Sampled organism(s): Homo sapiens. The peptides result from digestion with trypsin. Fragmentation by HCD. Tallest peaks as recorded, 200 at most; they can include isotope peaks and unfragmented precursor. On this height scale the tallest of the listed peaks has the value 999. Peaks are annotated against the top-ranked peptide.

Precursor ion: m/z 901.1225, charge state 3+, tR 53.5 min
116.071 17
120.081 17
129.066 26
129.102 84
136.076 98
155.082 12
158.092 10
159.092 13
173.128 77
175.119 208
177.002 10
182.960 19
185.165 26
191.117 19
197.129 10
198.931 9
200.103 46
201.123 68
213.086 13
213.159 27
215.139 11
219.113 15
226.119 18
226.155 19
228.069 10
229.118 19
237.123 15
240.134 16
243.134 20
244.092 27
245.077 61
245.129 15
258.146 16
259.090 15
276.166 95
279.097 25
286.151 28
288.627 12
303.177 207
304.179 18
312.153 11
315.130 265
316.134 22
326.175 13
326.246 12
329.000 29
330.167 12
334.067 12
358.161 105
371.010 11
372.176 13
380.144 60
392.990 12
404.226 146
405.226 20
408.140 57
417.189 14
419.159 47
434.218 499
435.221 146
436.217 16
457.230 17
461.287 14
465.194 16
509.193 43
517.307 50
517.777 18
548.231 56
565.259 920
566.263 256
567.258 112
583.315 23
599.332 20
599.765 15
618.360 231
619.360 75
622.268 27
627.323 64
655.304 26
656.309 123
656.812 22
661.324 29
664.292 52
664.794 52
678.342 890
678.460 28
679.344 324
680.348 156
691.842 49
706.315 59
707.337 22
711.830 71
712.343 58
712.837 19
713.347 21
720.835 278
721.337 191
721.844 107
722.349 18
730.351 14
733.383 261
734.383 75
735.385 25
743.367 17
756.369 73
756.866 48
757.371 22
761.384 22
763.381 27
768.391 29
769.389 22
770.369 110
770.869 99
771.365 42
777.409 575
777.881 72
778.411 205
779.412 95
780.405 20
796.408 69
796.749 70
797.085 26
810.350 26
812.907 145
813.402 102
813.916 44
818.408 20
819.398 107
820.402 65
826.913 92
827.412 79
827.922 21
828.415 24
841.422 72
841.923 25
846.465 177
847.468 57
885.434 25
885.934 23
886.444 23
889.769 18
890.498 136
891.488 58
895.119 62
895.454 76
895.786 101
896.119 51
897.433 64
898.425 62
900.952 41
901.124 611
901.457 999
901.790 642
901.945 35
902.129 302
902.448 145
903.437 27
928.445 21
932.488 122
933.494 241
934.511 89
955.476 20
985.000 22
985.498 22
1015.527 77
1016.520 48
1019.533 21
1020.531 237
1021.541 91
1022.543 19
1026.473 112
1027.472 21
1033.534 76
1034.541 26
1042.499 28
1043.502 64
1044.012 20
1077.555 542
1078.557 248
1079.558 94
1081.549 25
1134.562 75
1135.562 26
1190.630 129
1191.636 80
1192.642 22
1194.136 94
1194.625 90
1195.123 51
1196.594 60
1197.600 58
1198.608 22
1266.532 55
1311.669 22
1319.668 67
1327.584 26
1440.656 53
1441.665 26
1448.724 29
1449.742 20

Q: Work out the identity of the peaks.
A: y(1) 175.12; y(2) 276.17; y(3) 404.23; y(4) 517.31; y(5) 618.36; y(6) 733.38; y(7) 846.47; y(8) 933.49; y(9) 1020.53; y(10) 1077.56; y(11) 1190.63; y(12) 1319.67; y(13) 1448.72; y(19) 2+ 1081.55; y(21) 2+ 1194.14; b(2) 129.07; b(3) 200.10; b(4) 315.13; b(7) 655.30; b(8) 768.39; b(9) 897.43; b(10) 1026.47; b(12) 2+ 627.32; b(13) 2+ 691.84; b(14) 2+ 756.37; b(15) 2+ 812.91; b(16) 2+ 841.42; b(18) 2+ 928.45; b(19) 2+ 985.00; b(20) 2+ 1042.50; y(1)-NH3 158.09; y(18)-NH3 2+ 1015.53; prec-H2O 3+ 895.12; prec 3+ 901.12; int. LGS-H2O 240.13; int. GAD 244.09; int. LGS 258.15; int. LDT-H2O 312.15; int. LDT 330.17; int. DLE 358.16; int. LEE 372.18; b(4) isotope 316.13; y(3) isotope 405.23; y(5) isotope 619.36; y(6) isotope 734.38; y(6) 2nd isotope 735.39; b(14) 2+ isotope 756.87; b(14) 2+ 2nd isotope 757.37; b(8) isotope 769.39; b(15) 2+ isotope 813.40; b(16) 2+ isotope 841.92; y(7) isotope 847.47; prec-H2O 3+ isotope 895.45; prec-H2O 3+ 2nd isotope 895.79; prec-H2O 3+ 3rd isotope 896.12; prec 3+ isotope 901.46; prec 3+ 2nd isotope 901.79; prec 3+ 3rd isotope 902.13; b(19) 2+ isotope 985.50; y(9) isotope 1021.54; y(9) 2nd isotope 1022.54; b(10) isotope 1027.47; y(10) isotope 1078.56; y(10) 2nd isotope 1079.56; y(11) isotope 1191.64; y(11) 2nd isotope 1192.64

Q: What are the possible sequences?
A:
#1 AGADPKDLEEKVEQ[Deamidated]LGSSLDTLQTR (prob. 0.99)

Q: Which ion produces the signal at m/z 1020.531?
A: m/z 1020.531 = y(9); the last 9 residues (SSLDTLQTR), charge 1+.